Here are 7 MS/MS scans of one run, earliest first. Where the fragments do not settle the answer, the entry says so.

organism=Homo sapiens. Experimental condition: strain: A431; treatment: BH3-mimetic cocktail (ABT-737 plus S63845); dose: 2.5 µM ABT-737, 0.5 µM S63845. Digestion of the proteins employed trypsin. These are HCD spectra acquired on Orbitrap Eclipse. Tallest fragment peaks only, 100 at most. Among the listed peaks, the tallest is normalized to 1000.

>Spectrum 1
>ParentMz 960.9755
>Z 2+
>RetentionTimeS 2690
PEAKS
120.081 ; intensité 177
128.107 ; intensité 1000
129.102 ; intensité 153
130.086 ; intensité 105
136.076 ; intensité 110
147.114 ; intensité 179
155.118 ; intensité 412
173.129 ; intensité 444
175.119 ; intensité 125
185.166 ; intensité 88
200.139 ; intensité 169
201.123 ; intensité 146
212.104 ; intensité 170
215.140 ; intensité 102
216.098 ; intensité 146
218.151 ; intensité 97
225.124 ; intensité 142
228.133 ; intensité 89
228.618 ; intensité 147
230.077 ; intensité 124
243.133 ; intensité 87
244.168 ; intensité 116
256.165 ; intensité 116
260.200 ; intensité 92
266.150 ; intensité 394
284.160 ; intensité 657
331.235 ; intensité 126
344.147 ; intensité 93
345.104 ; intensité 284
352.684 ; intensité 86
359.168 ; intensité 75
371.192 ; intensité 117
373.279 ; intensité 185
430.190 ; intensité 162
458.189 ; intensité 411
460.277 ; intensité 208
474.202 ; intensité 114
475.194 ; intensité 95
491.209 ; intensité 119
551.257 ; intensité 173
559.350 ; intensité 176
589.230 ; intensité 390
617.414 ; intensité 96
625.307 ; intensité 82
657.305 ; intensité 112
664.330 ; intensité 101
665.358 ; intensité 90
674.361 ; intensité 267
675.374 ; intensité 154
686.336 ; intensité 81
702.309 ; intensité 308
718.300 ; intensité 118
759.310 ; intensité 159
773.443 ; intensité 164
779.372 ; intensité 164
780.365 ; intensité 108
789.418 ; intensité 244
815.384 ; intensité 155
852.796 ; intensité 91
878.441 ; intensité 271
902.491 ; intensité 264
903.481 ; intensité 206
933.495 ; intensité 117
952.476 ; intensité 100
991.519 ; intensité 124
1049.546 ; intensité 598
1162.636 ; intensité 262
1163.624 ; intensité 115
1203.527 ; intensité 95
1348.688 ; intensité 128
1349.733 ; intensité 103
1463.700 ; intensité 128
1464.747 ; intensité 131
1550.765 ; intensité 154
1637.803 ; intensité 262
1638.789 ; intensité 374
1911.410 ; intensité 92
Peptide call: [+42.0106]-LQSSDGEIFEVDVEIAK
Confidence: strong
Mods: acetylation on the N-terminus
Formula: C84H133N19O32
Calculated mass: 1919.9364 Da
Precursor mass error: +0.0 ppm
Species: Homo sapiens
Residues the ladder does not order: L1-Q2, G6-E7
Fragment matches: immonium F 120.081; a1 128.107; y1-18 129.102; y1-17 130.086; y1 147.114; y2-18 200.139; y2-17 201.123; int(EI-28) 215.140; int(QS) 216.098; y2 218.151; int(EI-18) 225.124; int(EI) 243.133; a2 256.165; b2-18 266.150; b2 284.160; y3 331.235; int(EVD) 344.147; b3 371.192; y4 460.277; y5 559.350; y6 674.361; b7 759.310; y7 773.443; y8 902.491; prec-17^2 952.476; y9 1049.546; y10 1162.636; y12 1348.688; y13 1463.700; y14 1550.765; y15 1637.803

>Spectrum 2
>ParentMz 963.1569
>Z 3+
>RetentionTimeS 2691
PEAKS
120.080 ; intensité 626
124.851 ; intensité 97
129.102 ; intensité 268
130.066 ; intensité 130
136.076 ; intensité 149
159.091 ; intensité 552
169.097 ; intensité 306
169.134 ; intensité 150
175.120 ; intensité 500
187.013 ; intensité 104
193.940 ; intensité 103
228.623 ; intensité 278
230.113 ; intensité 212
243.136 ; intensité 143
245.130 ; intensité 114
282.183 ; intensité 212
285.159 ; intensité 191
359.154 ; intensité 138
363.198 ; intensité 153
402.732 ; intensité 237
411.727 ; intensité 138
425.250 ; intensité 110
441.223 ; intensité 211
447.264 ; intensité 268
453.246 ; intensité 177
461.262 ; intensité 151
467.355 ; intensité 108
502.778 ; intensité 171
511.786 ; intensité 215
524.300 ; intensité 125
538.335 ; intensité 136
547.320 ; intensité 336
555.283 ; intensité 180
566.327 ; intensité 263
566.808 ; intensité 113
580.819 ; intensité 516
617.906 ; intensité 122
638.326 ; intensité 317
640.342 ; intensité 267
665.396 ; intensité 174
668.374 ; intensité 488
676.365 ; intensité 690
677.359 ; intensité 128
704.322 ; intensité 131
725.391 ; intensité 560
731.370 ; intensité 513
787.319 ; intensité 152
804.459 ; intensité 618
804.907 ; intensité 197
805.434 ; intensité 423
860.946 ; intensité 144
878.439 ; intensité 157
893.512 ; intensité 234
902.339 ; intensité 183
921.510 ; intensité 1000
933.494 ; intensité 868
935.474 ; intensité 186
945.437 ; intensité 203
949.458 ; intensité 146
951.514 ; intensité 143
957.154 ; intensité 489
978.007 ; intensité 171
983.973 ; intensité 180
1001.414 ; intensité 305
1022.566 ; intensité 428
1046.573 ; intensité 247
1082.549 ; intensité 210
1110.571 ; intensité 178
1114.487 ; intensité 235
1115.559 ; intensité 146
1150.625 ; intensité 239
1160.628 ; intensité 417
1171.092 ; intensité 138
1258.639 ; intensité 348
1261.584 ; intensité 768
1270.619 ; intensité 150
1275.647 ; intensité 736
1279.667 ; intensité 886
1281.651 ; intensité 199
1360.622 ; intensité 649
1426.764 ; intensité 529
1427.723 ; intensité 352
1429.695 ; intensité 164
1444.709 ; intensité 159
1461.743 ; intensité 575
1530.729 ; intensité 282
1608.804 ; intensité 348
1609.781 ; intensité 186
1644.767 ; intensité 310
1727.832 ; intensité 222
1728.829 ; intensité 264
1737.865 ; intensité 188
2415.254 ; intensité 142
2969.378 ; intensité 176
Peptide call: [+42.0106]-VREQLGPVTQEFWDNLEKETASLR
Confidence: strong
Mods: acetylation on the N-terminus
Formula: C127H199N35O42
Calculated mass: 2886.4512 Da
Precursor mass error: -0.8 ppm
Species: Bos taurus
Residues the ladder does not order: V1-Q4, T20-L23
Fragment matches: immonium F 120.080; immonium W 159.091; y1 175.120; int(TQ) 230.113; int(LE) 243.136; int(TQE) 359.154; b6^2 363.198; y7^2 402.732; b7^2 411.727; b8^2 461.262; b9-18^2 502.778; b9^2 511.786; y5 547.320; b4 555.283; b10-18^2 566.808; y10^2 580.819; y11^2 638.326; b11^2 640.342; b5 668.374; y6 676.365; b6 725.391; y12^2 731.370; y7 804.459; y13^2 804.907; b7-17 805.434; b8 921.510; y8 933.494; prec-18^3 957.154; y16^2 983.973; b9 1022.566; y9 1046.573; y19^2 1110.571; b10 1150.625; y10 1160.628; b19^2 1171.092; y11-17 1258.639; y11 1275.647; b11 1279.667; y12-17 1444.709; y12 1461.743; y13 1608.804; b14 1727.832; b14 iso1 1728.829; y14 1737.865

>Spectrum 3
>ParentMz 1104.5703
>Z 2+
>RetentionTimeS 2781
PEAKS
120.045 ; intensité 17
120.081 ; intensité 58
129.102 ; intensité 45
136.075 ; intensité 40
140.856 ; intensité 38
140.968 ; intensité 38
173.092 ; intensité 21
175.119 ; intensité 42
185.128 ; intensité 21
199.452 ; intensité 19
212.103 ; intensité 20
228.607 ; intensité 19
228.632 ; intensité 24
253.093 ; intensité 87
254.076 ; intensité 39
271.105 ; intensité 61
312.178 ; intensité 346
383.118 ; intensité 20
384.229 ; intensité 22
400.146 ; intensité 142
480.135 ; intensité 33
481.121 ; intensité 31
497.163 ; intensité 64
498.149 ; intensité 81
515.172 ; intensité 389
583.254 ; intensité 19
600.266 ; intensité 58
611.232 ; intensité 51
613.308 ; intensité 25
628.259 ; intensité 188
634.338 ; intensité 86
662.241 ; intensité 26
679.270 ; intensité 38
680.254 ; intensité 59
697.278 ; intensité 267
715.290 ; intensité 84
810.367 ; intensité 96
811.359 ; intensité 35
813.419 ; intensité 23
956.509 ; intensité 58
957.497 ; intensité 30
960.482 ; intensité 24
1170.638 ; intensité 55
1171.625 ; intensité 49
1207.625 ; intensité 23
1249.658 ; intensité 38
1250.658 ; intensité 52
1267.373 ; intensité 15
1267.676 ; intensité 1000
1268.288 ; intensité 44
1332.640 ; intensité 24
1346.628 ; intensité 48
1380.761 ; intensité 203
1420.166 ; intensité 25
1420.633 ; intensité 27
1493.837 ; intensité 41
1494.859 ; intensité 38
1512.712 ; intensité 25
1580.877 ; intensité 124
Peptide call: [+42.0106]-NNEDISIIPPLFTVSVDHR
Confidence: moderate
Fragment matches: immonium F 120.081; y1 175.119; b2-18 253.093; b2-17 254.076; b2 271.105; y2 312.178; b3-17 383.118; b3 400.146; b4-18 497.163; b4-17 498.149; b4 515.172; a5 600.266; b5-17 611.232; y5 613.308; b5 628.259; y11^2 634.338; b6-18 697.278; b6 715.290; b7-18 810.367; y7 813.419; y8 960.482; y10 1170.638; y11-18 1249.658; y11-17 1250.658; y11 1267.676; y12 1380.761; y13 1493.837; y14 1580.877

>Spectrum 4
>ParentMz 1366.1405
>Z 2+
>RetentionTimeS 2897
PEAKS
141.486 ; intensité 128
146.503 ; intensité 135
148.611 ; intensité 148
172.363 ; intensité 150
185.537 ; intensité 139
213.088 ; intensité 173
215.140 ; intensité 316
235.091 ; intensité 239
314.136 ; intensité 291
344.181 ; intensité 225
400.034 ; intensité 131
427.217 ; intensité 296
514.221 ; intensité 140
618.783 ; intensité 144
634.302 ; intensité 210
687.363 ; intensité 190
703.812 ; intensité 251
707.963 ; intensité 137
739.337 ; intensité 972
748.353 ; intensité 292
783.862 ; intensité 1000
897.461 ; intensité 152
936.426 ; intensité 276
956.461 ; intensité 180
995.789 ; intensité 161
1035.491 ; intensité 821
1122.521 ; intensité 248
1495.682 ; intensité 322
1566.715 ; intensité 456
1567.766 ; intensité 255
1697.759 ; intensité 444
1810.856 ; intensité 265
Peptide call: APGFGGFGSSAVSGGSTAAMITETIIETD
Confidence: strong
Alternatives: PAGFGGFGSSAVSGGSTAAMITETIIETD, very weak
Two adjacent residues could be the other way round.
Mods: none
Formula: C117H183N29O44S
Calculated mass: 2730.2694 Da
Precursor mass error: -1.1 ppm
Species: Homo sapiens
Termini: one end was not made by the enzyme
Residues the ladder does not order: A1-F7, G8-A11, G14-A18, T22-E27, T28-D29
Fragment matches (first sequence): y2 235.091; int(ITE) 344.181; b7 634.302; b11 936.426; b12 1035.491; b13 1122.521; b18 1495.682; b19 1566.715; b20 1697.759; b21 1810.856

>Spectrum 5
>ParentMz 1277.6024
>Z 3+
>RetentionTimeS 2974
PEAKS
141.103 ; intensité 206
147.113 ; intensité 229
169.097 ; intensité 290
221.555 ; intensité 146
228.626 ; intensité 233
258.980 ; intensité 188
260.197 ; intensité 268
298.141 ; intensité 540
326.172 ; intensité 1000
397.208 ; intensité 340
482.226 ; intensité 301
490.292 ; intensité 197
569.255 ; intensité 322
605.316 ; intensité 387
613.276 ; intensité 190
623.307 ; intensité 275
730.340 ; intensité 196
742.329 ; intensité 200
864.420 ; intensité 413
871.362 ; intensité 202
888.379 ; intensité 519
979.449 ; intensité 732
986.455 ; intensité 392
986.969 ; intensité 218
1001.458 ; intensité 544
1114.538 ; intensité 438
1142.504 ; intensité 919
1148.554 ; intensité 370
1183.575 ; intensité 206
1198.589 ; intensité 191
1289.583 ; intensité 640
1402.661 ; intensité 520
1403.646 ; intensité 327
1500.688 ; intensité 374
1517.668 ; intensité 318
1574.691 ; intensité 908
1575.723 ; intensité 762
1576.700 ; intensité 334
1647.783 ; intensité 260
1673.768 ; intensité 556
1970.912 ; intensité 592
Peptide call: QGLEAMEEILTSSEP[+15.9949]LDPAEVGDLFYDC[+57.0215]VDTEIK picked at isotope +1
Confidence: strong
Mods: oxidation on P15 and carbamidomethylation on C28
Formula: C165H257N37O63S2
Calculated mass: 3828.7485 Da
Species: Homo sapiens
Residues the ladder does not order: Q1-E8, T11-D17, P18-E20, C28-V29, T31-E32
Fragment matches: int(PA-28) 141.103; y1 147.113; int(PA) 169.097; y2 260.197; int(PAE) 298.141; int(LDP) 326.172; int(LDPA) 397.208; b5-17 482.226; y4 490.292; int(PAEVGD) 569.255; y5 605.316; b6-17 613.276; y7 864.420; b8-17 871.362; b8 888.379; y8 979.449; b9 1001.458; b10 1114.538; y9 1142.504; b11-17 1198.589; y10 1289.583; y11 1402.661; b14-18 1500.688; y12 1517.668; y13 1574.691; y14 1673.768; y17 1970.912

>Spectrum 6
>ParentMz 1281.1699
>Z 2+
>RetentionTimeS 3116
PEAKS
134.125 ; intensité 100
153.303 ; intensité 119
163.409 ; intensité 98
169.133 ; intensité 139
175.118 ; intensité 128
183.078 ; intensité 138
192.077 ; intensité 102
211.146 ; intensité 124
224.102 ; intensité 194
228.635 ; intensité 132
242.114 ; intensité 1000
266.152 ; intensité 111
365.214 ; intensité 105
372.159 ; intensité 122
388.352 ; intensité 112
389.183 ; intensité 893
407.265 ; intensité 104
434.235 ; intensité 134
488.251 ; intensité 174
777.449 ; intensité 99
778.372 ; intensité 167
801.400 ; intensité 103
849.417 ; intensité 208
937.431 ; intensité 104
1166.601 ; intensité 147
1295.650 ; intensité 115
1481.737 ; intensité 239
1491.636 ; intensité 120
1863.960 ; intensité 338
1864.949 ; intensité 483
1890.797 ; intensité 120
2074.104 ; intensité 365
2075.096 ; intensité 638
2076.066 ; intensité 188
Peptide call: [+42.0106]-AQFVPLPVSVSVEFAVAATDC[+57.0215]IAK
Confidence: very weak
Fragment matches: int(PL) 211.146; b2-18 224.102; b2 242.114; b3-17 372.159; b3 389.183; int(VPLP) 407.265; b4 488.251; y7 778.372; y8 849.417; y11 1166.601; y12 1295.650; y14 1481.737; y18 1863.960; y18 iso1 1864.949; y20 2074.104; y20 iso1 2075.096

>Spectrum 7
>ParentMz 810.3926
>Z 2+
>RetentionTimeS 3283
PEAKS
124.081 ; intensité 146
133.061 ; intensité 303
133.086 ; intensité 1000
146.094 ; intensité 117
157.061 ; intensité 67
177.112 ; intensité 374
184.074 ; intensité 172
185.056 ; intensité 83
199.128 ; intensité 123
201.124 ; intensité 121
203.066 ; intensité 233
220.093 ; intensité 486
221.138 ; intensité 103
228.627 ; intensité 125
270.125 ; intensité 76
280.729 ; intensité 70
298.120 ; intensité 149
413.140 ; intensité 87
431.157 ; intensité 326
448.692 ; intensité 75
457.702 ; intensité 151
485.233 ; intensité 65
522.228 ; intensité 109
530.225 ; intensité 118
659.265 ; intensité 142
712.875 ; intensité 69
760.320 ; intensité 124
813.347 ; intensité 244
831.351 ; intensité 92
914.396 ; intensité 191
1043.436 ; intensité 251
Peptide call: [+42.0106]-SWDVETATELLLSN
Confidence: strong
Mods: acetylation on the N-terminus
Formula: C71H110N16O27
Calculated mass: 1618.7726 Da
Precursor mass error: -1.2 ppm
Species: Homo sapiens
Residues the ladder does not order: S1-D3, T8-L12
Fragment matches: y1 133.061; int(LS) 201.124; y2-17 203.066; y2 220.093; b2-18 298.120; b3 431.157; b4 530.225; b5 659.265; b6 760.320; b7-18 813.347; b7 831.351; b8-18 914.396; b9-18 1043.436